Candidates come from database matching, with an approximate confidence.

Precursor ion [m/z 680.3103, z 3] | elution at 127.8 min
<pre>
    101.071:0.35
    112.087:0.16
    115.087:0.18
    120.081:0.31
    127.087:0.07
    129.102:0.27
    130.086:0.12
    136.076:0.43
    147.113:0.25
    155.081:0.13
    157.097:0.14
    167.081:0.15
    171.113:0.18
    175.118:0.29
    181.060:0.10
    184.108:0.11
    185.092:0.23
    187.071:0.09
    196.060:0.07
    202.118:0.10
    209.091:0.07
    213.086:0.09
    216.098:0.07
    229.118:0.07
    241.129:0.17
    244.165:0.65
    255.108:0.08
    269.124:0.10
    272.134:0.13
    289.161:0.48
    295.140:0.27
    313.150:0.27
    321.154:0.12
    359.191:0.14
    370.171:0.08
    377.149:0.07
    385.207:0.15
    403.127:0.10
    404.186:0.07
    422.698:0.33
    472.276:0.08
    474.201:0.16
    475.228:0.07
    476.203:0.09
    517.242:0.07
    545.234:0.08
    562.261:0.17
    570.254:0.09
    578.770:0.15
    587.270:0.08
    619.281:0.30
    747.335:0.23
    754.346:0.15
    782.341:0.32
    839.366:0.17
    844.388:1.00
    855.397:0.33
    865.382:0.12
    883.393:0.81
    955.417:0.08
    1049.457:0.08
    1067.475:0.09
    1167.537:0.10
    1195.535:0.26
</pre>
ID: REFEGYTPSQPGSQADNR, 0.99
Mods: none | Formula: C85H127N27O32 | Calculated monoisotopic mass: 2037.9140 Da | Precursor mass error: -2.4 ppm | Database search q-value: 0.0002 | Precursor neutral mass: 2037.909 Da
Explained peaks: 101.071 (imm(Q)), 112.087 (imm(R-17)), 120.081 (imm(F)), 127.087 (internal-PG-28), 136.076 (imm(Y)), 155.081 (internal-PG), 157.097 (internal-PS-28), 167.081 (internal-PS-18), 175.118 (y1), 185.092 (internal-PS), 187.071 (internal-EG), 216.098 (internal-SQ), 269.124 (b2-17), 272.134 (y2-17), 289.161 (y2), 295.140 (internal-PSQ-18), 313.150 (internal-PSQ), 370.171 (internal-SQPG), 404.186 (y3), 422.698 (y8^2), 475.228 (y4), 545.234 (b4-17), 562.261 (b4), 570.254 (y11-17^2), 578.770 (y11^2), 619.281 (b5), 747.335 (y7), 754.346 (a6), 782.341 (b6), 844.388 (y8), 855.397 (a7), 865.382 (b7-18), 883.393 (b7), 955.417 (y9-17), 1049.457 (b9-18), 1067.475 (b9), 1167.537 (a10), 1195.535 (b10)

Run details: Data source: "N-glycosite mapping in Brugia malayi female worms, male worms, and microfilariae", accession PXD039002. The sample under study is from Brugia malayi. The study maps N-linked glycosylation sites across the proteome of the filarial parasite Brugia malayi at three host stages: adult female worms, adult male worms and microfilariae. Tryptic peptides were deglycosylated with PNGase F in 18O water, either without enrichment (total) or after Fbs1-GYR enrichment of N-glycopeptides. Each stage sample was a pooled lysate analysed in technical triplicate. Experimental condition: material: whole worms; time: adult male; treatment: PNGase F deglycosylation in 18O water; extract: total tryptic peptides (no enrichment). Proteins were subjected to digestion with trypsin. What were the spectra measured on? Q Exactive.